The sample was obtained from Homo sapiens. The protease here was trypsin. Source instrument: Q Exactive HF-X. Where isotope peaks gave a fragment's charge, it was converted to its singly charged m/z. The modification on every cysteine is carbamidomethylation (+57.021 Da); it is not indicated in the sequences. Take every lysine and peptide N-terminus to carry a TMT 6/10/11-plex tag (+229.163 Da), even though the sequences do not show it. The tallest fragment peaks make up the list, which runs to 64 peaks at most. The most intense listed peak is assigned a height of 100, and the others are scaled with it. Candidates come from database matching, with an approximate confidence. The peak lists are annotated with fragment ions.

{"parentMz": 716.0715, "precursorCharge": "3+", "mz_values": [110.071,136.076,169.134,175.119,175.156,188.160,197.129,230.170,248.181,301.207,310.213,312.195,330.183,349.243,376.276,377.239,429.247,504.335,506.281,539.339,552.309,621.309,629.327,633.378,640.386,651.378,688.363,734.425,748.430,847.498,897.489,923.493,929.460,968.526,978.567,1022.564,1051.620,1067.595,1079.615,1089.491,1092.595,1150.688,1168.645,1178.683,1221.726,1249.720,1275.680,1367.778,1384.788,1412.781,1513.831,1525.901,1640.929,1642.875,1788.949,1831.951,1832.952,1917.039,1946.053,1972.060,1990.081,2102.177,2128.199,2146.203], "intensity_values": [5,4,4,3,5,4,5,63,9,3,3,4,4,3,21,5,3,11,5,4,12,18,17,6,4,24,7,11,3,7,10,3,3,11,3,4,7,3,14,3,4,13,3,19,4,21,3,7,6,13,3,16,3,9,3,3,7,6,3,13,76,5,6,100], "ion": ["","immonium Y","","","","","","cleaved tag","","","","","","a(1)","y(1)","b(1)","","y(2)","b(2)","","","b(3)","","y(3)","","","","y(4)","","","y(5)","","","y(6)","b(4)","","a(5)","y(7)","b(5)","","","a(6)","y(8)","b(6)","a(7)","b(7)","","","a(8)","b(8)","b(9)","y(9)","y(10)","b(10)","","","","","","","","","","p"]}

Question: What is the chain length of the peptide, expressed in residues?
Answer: Its length is 12 residues.

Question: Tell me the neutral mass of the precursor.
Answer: 2145.193 Da, i.e. (m/z − 1.00728) × 3.

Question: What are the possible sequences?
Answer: FEDKTVAYTEQK - 0.99

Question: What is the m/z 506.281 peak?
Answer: m/z: 506.281 | Ion: b(2) | Description: the first 2 residues (FE), charge 1+